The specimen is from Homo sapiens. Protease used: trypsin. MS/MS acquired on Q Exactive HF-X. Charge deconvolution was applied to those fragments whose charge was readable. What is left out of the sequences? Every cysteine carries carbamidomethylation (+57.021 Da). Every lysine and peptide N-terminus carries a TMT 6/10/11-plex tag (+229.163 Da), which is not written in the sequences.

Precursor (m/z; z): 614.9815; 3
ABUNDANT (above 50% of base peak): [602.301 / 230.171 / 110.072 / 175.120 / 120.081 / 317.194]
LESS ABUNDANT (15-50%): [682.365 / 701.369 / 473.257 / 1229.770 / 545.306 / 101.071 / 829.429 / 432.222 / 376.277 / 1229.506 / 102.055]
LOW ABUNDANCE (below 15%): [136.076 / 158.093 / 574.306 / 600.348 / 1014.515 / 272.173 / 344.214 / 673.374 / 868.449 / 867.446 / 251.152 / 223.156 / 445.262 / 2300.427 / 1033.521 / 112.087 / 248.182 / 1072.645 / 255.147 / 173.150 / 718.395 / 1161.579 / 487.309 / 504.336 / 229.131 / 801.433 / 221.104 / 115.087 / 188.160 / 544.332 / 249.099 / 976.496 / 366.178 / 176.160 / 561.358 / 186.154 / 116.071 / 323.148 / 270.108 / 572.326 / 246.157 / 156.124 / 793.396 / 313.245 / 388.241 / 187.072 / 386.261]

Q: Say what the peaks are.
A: 175.12: y1; 246.16: y2; 317.19: y3; 432.22: y4; 545.31: y5; 682.37: y6; 867.45: y8; 1014.52: y9; 344.21: b1; 473.26: b2; 602.30: b3; 701.37: b4; 829.43: b5; 976.50: b6; 1033.52: b7; 1161.58: b8; 158.09: y1-NH3; 229.13: y2-NH3; 793.40: y7-NH3; 445.26: a2; 574.31: a3; 673.37: a4; 801.43: a5; 187.07: int DA; 223.16: int HL-CO; 251.15: int HL; 323.15: int GQH; 366.18: int HLD; 101.07: Imm-Q; 102.06: Imm-E; 110.07: Imm-H; 112.09: Imm-R-NH3; 120.08: Imm-F; 230.17: whole tag

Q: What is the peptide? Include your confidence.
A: NEEVQFGQHLDAAR (99%)